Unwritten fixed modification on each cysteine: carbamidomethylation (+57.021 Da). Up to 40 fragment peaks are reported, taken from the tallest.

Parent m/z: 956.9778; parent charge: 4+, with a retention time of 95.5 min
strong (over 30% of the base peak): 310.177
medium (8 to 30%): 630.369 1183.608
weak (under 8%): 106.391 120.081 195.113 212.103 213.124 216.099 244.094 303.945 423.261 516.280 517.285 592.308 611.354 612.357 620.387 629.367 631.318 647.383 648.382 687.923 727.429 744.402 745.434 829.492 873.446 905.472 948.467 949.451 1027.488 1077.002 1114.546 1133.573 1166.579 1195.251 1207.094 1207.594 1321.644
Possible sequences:
#1 AGSTALYWACHGGHKDIVEVLFTQPNVELNQQNK 90%
Modifications: only the fixed ones
Calculated mass: 3823.8740 Da
Precursor error: +2.1 ppm
Matched intensity: 20%
Cleavages seen: 9 of 33
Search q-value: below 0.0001
Taxon: Mus musculus
Observed mass: 3823.882 Da
Peak annotations: y10 (1183.608) | y10++ (592.308) | F immonium (120.081) | y7 (873.446) | b21++ (1133.573) | b22++ iso1 (1207.594) | y10-NH3 (1166.579) | b24++ (1321.644) | y6 (744.402) | b22++ (1207.094) | y5 (631.318) | b3 (216.099) | y3++ (195.113) | b19++ (1027.488)

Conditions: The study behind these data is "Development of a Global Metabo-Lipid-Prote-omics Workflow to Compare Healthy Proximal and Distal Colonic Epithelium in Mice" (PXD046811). Species: Mus musculus. Proximal and distal colonic epithelium of healthy wild-type mice were compared using a combined metabolomics, lipidomics and proteomics workflow. Each colon region was sampled from four mice in three biopsies each. The proteomics data are label-free. MTBE/MeOH/NH4Cl extraction; protein pellet lysed in urea, reduced, alkylated, trypsin digested, C18 desalted; nanoLC Q Exactive HF-X, DDA, positive mode. Sample details: genotype: wild type; health: healthy. Proteolysis was carried out with trypsin. Spectra were recorded on Q Exactive HF-X using HCD fragmentation.